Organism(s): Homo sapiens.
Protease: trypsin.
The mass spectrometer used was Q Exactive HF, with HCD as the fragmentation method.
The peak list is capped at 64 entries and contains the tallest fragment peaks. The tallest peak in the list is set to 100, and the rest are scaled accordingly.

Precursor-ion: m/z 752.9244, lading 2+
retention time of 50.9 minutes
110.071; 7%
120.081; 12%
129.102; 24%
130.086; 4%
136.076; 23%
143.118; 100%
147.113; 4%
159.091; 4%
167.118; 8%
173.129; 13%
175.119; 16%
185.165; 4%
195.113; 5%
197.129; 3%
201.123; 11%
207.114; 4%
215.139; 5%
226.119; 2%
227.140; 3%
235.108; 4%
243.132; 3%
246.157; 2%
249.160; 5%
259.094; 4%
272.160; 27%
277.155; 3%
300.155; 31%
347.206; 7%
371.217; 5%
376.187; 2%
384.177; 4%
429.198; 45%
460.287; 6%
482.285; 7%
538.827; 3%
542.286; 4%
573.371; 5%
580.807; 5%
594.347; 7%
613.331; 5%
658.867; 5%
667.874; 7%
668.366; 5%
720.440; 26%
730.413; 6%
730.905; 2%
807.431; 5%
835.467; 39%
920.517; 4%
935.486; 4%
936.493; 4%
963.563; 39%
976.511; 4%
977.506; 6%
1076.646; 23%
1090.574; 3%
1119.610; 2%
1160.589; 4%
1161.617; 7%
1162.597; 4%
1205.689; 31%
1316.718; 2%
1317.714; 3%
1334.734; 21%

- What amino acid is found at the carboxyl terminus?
  Arginine, symbol R.

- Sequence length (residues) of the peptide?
  It has 12 residues.

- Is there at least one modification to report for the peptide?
  Yep: carbamidomethylation on the N-terminus.

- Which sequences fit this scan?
  (cam)-IEEIKDFLLTAR
Certainty: 0.90

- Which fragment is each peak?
  143.12 [a1+]; 429.20 [b3+]; 835.47 [y7+]; 963.56 [y8+]; 1205.69 [y10+]; 300.16 [b2+]; 272.16 [a2+]; 720.44 [y6+]; 1076.65 [y9+]; 1334.73 [y11+]; 175.12 [y1+]; 120.08 [Imm-F]; 594.35 [y10-H2O++]; 347.21 [y3+]; 667.87 [y11++]; 482.29 [y8++]; 460.29 [y4+]; 658.87 [y11-H2O++]; 573.37 [y5+]; 215.14 [int LT]; 542.29 [b4+]; 259.09 [int EE]; 197.13 [int LT-H2O]; 538.83 [y9++]; 1317.71 [y11-NH3+]; 243.13 [int EI]; 246.16 [y2+]; 1316.72 [y11-H2O+]; 376.19 [int DFL]

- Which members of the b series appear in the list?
  b2, b3 and b4.

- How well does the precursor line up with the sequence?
  The calculated m/z comes out at 752.9221, for an error of +3.0 ppm.

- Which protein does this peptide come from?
  Large ribosomal subunit protein eL38 (RPL38, P63173), residues 5 to 16.